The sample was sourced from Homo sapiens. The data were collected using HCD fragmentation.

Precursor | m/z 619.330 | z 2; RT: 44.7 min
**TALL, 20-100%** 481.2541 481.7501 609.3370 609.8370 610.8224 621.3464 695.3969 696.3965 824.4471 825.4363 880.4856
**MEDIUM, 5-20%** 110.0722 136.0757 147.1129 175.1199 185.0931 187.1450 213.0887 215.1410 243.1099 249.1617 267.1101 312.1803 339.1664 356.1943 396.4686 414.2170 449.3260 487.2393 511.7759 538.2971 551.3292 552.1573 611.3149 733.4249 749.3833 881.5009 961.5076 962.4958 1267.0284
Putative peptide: YLHENGIVHR (firm)
Mods: none
Matched intensity: 30%
Order not fixed by the main ion series: Y1-L2, N5-V8
Explained peaks:
y8++	481.2541
y7	824.4471
precursor-NH3++	610.8224
y6	695.3969
b3	414.2170
y1	175.1199
y8	961.5076
imm(H)	110.0722
a2	249.1617
y2	312.1803
imm(Y)	136.0757